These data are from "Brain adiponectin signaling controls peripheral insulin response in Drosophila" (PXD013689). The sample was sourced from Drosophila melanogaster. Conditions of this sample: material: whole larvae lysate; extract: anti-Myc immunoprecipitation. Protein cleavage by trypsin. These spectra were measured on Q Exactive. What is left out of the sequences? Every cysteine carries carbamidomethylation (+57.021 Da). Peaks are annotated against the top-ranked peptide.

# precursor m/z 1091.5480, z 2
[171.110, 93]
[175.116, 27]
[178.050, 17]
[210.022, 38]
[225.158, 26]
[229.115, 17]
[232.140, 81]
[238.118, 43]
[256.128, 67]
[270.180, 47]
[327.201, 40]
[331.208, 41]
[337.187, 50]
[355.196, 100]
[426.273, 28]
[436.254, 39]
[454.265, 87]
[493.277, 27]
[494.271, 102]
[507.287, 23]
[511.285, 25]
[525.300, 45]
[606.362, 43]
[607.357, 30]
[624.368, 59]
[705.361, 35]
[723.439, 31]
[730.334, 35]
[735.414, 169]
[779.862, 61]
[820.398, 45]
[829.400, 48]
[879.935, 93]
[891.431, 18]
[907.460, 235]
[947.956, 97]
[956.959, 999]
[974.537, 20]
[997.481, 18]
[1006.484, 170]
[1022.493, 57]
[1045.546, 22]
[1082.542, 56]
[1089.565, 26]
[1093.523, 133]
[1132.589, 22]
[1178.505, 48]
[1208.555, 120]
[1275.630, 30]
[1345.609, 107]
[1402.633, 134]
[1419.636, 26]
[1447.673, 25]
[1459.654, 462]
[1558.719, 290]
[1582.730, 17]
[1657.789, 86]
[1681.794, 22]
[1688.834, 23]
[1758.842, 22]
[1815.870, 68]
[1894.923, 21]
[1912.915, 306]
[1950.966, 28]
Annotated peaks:
171.110 → b2
175.116 → y1
232.140 → y2
238.118 → PGT-H2O internal
256.128 → PGT internal
270.180 → b3
331.208 → y3
355.196 → VPGT internal
454.265 → PGTVV internal
494.271 → y4
507.287 → b6-H2O
511.285 → PGTVVG internal
525.300 → b6
606.362 → b7-H2O
607.357 → y5
624.368 → b7
723.439 → b8
730.334 → y14^2+
735.414 → y6
779.862 → y15^2+
820.398 → y16-H2O^2+
829.400 → y16^2+
879.935 → y17^2+
907.460 → y8
947.956 → y19-H2O^2+
956.959 → y19^2+
974.537 → b11
997.481 → y20-H2O^2+
1006.484 → y20^2+
1022.493 → y9
1082.542 → precursor-H2O^2+
1089.565 → b12
1093.523 → y10
1208.555 → y11
1275.630 → b14
1345.609 → y12
1402.633 → y13
1447.673 → b16
1459.654 → y14
1558.719 → y15
1657.789 → y16
1688.834 → b18
1758.842 → y17
1815.870 → y18
1894.923 → y19-H2O
1912.915 → y19
1950.966 → b20
Match: GIVPGTVVGGHDADGDQIYVGR - very strong
Formula: C94H148N28O32; Calculated mass: 2181.0814 Da; Taxon: Drosophila melanogaster; Measured neutral mass: 2181.081 Da; Order not shown by the fragments: G1-I2, G15-D16